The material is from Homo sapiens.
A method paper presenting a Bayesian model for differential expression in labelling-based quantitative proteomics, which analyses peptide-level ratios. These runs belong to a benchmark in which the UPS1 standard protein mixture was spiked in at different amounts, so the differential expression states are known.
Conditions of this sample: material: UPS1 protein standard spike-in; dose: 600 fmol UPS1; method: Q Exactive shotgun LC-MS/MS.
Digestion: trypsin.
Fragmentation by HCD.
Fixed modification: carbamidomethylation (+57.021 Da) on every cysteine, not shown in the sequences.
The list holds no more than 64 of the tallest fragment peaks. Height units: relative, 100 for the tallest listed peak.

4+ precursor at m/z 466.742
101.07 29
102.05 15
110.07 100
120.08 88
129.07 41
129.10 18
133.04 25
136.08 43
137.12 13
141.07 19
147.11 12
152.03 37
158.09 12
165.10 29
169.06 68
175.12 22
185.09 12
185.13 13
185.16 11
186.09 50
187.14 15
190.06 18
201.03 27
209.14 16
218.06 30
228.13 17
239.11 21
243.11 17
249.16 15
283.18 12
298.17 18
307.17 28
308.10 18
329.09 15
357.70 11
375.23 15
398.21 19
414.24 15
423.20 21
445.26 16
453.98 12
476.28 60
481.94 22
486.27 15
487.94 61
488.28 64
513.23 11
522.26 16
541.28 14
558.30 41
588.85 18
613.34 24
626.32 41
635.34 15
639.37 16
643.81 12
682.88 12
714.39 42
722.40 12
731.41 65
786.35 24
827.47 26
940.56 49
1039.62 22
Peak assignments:
| m/z | ion |
|---|---|
| 175.12 | y1 +R |
| 375.23 | y3 +IS |
| 476.28 | y4 +T |
| 613.34 | y5 +H |
| 307.17 | y5^2+ |
| 714.39 | y6 +T |
| 357.70 | y6^2+ |
| 827.47 | y7 +L |
| 414.24 | y7^2+ |
| 940.56 | y8 +L |
| 1039.62 | y9 +V |
| 588.85 | y10^2+ +H |
| 639.37 | y11^2+ +T |
| 682.88 | y12^2+ +S |
| 731.41 | y13^2+ +P |
| 487.94 | y13^3+ |
| 541.28 | y14^3+ +C |
| 186.09 | b2 +GQ |
| 243.11 | b3 +G |
| 298.17 | y5-18^2+ |
| 722.40 | y13-18^2+ |
| 169.06 | b2-17 |
| 158.09 | a2 |
| 185.09 | internal PS |
| 190.06 | internal GC-28 |
| 218.06 | internal GC |
| 239.11 | internal TH |
| 423.20 | internal PSTH |
| 522.26 | internal PSTHV |
| 635.34 | internal PSTHVL |
| 101.07 | immonium Q |
| 110.07 | immonium H |
| 133.04 | immonium C(cam) |
| 488.28 | y13^3+ iso1 |
Putative peptide: GQGCPSTHVLLTHTISR [0.99]
Chemical formula: C78H130N26O25S
Calculated monoisotopic mass: 1862.9421 Da
Backbone bonds with an ion: 14 of 16
Taxon: Homo sapiens
Order not shown by the fragments: G1-Q2, I15-S16